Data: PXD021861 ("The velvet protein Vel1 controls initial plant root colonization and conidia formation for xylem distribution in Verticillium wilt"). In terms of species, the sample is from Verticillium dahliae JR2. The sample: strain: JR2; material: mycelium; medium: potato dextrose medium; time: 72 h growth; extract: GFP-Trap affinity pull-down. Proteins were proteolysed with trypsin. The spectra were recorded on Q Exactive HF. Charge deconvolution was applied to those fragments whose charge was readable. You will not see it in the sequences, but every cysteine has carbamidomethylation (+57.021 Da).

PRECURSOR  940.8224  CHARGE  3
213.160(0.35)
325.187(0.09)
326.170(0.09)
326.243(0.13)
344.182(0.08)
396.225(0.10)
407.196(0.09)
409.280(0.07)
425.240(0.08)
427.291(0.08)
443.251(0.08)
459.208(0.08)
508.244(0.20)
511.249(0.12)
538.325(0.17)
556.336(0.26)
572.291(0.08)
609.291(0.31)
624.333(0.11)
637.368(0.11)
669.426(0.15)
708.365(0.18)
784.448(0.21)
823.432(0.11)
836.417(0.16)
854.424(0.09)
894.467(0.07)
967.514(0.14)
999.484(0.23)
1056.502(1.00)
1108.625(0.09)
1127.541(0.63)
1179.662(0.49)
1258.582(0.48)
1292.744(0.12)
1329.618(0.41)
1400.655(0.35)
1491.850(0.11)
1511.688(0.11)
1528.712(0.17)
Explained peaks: y3 407.196, y4 508.244, y5 609.291, y6 708.365, y7 836.417, y8 999.484, y9 1056.502, y10 1127.541, y11 1258.582, y12 1329.618, y13 1400.655, y14 1528.712, b2 213.160, b3 326.243, b4 427.291, b5 556.336, b7 784.448, b10 1108.625, b11 1179.662, b12 1292.744, b14 1491.850, y14-NH3 1511.688, b4-H2O 409.280, b5-H2O 538.325, internal-PIN 325.187, internal-IDP 326.170, internal-ITE 344.182, internal-PINA 396.225, internal-TEID 459.208, internal-PINALQ 637.368
Call: VIITEIDPINALQAAMAGYQVTTMEK
Match confidence: 0.99
Also possible: none
Mods: none | Error: +0.2 ppm | Explained intensity: 87% | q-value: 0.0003 | Protein match: Adenosylhomocysteinase (BJF96_g5168, A0A2J8F7L7) | Protein positions: 242-267